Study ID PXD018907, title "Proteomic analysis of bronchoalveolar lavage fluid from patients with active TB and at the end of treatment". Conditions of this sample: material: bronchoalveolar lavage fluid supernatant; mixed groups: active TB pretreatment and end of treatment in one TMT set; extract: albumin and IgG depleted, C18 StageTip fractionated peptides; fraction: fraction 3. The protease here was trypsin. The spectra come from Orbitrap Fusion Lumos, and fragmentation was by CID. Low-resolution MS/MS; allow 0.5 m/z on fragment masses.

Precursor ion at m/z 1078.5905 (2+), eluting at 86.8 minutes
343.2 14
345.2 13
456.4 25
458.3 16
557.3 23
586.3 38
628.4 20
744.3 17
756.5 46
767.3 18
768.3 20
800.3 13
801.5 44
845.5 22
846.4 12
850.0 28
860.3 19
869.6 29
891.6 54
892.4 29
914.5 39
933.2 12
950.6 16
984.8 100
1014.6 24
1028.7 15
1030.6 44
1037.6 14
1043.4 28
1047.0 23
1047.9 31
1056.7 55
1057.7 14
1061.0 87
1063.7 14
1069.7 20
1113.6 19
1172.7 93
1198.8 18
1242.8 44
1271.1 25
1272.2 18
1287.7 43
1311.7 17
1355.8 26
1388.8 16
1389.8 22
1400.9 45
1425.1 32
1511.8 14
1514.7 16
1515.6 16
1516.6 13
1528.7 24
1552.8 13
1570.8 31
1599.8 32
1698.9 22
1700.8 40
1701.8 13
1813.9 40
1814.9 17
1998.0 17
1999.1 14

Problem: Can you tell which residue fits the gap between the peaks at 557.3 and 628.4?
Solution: The gap is 71.1, which matches alanine (A), residue mass 71.0.

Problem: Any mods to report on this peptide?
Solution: Yes. To be listed: a TMT 6/10/11-plex tag on the N-terminus.

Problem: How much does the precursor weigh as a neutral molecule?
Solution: (m/z − 1.00728) × 2 = 2155.166 Da.

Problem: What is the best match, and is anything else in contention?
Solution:
1. [+229.1629]-ILTAQLDEELGGTPVQSR: 0.99

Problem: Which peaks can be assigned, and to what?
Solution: 586.3 -> y5; 744.3 -> y7; 801.5 -> y8; 914.5 -> y9; 458.3 -> y9++; 1043.4 -> y10; 1172.7 -> y11; 1287.7 -> y12; 1400.9 -> y13; 1528.7 -> y14; 1599.8 -> y15; 800.3 -> y15++; 1700.8 -> y16; 1813.9 -> y17; 343.2 -> b1; 456.4 -> b2; 557.3 -> b3; 628.4 -> b4; 756.5 -> b5; 869.6 -> b6; 984.8 -> b7; 1113.6 -> b8; 1242.8 -> b9; 1355.8 -> b10; 1570.8 -> b13; 1511.8 -> y14-NH3; 1552.8 -> b13-H2O; 1069.7 -> parent-H2O++; 1701.8 -> y16 isotope; 1814.9 -> y17 isotope

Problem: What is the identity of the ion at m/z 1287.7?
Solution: That peak, m/z 1287.7, is y12: the last 12 residues (DEELGGTPVQSR), charge 1+.

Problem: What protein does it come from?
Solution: Gelsolin (GSN, P06396), residues 508 to 525.

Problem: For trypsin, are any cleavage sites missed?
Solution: There are none.

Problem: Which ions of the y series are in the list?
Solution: y5, y7, y8, y9, y10, y11, y12, y13, y14, y15, y16 and y17.